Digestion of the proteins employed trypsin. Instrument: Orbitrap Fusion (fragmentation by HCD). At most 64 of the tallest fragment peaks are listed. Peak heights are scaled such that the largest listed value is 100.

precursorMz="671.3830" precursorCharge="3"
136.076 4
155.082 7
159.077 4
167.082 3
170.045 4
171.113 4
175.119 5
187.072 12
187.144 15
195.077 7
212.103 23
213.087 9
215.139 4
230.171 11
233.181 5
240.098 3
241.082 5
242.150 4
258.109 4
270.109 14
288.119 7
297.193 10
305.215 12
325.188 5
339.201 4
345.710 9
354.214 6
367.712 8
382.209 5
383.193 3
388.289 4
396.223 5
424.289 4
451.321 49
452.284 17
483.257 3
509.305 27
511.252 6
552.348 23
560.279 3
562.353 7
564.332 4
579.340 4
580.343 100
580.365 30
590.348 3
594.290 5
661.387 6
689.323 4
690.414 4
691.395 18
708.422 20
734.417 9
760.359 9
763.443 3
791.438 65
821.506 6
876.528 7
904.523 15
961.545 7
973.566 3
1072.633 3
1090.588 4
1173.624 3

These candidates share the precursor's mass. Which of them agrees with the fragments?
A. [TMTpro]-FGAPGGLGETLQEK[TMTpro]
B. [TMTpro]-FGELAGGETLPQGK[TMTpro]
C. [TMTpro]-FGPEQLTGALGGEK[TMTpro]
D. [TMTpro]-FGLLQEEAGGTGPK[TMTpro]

Answer: A ([TMTpro]-FGAPGGLGETLQEK[TMTpro]). b and y ions with a match: 12 for A, 3 for B, 4 for C and 3 for D.

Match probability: 99%
Assignments:
451.321: y1
580.365: y2
708.422: y3
821.506: y4
452.284: b1
509.305: b2
580.343: b3
734.417: b5
791.438: b6
904.523: b7
961.545: b8
1090.588: b9
562.353: y2-H2O
690.414: y3-H2O
691.395: y3-NH3
345.710: y3-H2O(2+)
1173.624: b10-H2O
424.289: a1
552.348: a3
763.443: a6
876.528: a7
155.082: PG internal
159.077: GE-CO internal
171.113: GL internal
187.072: GE internal
187.144: TL-CO internal
212.103: PGG internal
215.139: TL internal
240.098: QE-H2O internal
242.150: LQ internal
258.109: QE internal
270.109: GET-H2O internal
288.119: GET internal
325.188: PGGL internal
382.209: PGGLG internal
511.252: PGGLGE internal
305.215: intact tag